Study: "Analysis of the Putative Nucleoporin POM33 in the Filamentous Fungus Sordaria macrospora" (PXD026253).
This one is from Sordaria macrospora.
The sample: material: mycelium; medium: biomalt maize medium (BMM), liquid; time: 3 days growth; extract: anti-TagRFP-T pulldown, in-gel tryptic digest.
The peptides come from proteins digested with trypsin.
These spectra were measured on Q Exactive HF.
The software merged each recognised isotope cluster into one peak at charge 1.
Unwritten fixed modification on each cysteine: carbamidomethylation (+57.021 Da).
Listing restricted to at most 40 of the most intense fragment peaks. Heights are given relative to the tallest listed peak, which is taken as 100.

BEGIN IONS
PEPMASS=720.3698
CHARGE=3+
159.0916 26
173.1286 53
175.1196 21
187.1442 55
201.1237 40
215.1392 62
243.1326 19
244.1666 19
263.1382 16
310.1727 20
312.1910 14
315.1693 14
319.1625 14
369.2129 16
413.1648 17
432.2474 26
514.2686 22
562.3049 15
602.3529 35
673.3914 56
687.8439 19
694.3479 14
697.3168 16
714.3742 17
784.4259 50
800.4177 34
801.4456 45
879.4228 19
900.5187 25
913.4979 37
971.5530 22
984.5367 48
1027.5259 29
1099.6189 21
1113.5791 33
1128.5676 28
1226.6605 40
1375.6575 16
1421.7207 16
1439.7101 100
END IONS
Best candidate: SINPDEAVAYGAAVQAGILS(fo)GK (low)
Labelled peaks: {"a2+": 173.1286, "b2+": 201.1237, "b3+": 315.1693, "y3+": 319.1625, "y4+": 432.2474, "y6+": 602.3529, "y7+": 673.3914, "precursor-H2O+++": 714.3742, "y8-NH3+": 784.4259, "y8+": 801.4456, "b9-H2O+": 879.4228, "y9+": 900.5187, "y10+": 971.5530, "y21-H2O++": 1027.5259, "y12+": 1099.6189}